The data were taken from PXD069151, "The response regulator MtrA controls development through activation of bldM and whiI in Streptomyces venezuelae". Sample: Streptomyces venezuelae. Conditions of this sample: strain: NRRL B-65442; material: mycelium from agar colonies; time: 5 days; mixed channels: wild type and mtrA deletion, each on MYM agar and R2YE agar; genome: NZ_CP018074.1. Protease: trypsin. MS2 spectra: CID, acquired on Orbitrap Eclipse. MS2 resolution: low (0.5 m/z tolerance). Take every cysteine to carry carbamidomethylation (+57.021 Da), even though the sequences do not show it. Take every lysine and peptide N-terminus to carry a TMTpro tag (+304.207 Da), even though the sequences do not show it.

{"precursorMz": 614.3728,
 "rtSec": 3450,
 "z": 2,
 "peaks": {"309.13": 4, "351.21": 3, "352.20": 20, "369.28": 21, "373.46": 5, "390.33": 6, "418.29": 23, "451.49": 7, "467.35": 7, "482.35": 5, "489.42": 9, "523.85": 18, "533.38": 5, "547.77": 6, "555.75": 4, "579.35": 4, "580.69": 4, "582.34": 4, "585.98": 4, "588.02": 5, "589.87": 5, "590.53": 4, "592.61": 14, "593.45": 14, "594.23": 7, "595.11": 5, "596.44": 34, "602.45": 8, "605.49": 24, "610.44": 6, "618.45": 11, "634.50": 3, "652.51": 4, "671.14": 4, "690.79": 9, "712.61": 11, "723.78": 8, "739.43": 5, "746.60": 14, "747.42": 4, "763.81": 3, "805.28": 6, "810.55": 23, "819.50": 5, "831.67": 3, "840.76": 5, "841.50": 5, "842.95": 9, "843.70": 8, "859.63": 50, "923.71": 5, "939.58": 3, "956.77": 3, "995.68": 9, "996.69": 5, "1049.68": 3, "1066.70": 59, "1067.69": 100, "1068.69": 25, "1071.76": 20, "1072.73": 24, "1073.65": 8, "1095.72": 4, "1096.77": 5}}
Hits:
* LAEQLPPR - 0.99
Mods: only the fixed ones
Formula: C49[13C]7H95N13[15N]2O15
Monoisotopic mass: 1226.7308 Da
Mass error: +0.2 ppm
Intensity explained: 32%
Bonds covered: 6 of 7
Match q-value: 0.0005
Order taken from the database: P7-R8
Annotated peaks: 859.63 b5, 605.49 precursor-H2O^2, 810.55 y7, 418.29 b1, 369.28 y3, 352.20 y3-NH3, 746.60 b4, 618.45 b3, 489.42 b2, 390.33 a1, 610.44 y5, 739.43 y6, 482.35 y4, 841.50 b5-H2O, 590.53 a3, 747.42 b4 iso1, 956.77 b6, 351.21 y3-H2O, 939.58 b6-NH3